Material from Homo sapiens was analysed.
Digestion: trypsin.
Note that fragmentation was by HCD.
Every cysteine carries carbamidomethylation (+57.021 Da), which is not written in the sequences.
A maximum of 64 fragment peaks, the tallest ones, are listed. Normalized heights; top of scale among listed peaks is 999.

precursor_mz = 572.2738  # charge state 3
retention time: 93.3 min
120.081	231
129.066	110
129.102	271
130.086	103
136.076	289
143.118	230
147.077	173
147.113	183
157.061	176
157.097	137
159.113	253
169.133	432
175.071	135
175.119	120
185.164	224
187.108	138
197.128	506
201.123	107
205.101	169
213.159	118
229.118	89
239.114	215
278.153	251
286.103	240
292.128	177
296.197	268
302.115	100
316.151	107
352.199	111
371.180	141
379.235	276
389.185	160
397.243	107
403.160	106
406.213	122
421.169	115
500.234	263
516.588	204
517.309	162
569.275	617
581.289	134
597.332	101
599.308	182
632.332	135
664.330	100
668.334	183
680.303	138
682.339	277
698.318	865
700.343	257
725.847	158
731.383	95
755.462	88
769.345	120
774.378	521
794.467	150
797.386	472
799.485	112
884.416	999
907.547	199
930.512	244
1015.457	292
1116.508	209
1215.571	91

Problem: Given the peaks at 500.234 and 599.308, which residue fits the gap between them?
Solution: It works out to 99.074, which fits valine (V) (residue mass 99.068).

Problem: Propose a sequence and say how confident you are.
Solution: SSEPVVTMSVEYQMK (very high)

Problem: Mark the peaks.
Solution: 129.102 = y1-H2O; 130.086 = y1-NH3; 136.076 = imm(Y); 147.077 = a2; 147.113 = y1; 157.061 = b2-H2O; 159.113 = int(SV-CO); 169.133 = int(PV-CO); 175.071 = b2; 187.108 = int(SV); 197.128 = int(PV); 201.123 = int(VT); 229.118 = int(VE); 278.153 = y2; 286.103 = b3-H2O; 292.128 = int(YQ); 296.197 = int(PVV); 316.151 = int(SVE); 389.185 = y3-NH3; 397.243 = int(PVVT); 403.160 = int(EYQ-H2O); 406.213 = y3; 421.169 = int(EYQ); 500.234 = b5; 569.275 = y4; 581.289 = b6-H2O; 599.308 = b6; 680.303 = y5-H2O; 682.339 = b7-H2O; 698.318 = y5; 797.386 = y6; 884.416 = y7; 1015.457 = y8; 1116.508 = y9; 1215.571 = y10